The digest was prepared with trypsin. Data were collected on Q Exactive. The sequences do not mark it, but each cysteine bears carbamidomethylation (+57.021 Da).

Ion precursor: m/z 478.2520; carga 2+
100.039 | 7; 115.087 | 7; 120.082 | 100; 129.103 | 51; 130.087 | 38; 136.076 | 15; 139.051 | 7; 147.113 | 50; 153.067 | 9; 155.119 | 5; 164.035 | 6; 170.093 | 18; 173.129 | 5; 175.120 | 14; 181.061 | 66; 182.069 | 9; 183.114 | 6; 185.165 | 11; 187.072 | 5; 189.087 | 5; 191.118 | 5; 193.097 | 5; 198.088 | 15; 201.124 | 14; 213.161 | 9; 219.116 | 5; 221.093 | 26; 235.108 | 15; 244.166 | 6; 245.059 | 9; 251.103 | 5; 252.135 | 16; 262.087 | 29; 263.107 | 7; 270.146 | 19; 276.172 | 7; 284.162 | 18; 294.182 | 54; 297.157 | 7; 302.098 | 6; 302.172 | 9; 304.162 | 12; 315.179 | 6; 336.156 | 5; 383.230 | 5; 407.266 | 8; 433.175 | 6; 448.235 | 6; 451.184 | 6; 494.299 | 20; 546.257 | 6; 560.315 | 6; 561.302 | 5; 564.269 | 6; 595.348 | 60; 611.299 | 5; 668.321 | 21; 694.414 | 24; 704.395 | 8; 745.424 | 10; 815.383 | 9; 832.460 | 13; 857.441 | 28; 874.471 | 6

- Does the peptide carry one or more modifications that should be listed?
  Yes. Mods: oxidation on M2.

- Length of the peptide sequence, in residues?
  Residues: 8.

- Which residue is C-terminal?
  That is lysine (K).

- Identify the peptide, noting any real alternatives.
  NM[+15.9949]VTSLFK (99%)

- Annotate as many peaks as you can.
  - 120.082: imm(F)
- 595.348: y5
- 294.182: y2
- 129.103: y1-H2O
- 147.113: y1
- 130.087: y1-NH3
- 262.087: b2
- 694.414: y6
- 494.299: y4
- 284.162: int(TSL-H2O)
- 198.088: b2-CH4SO
- 245.059: b2-NH3
- 302.172: int(TSL)
- 407.266: y3
- 297.157: b3-CH4SO
- 276.172: y2-H2O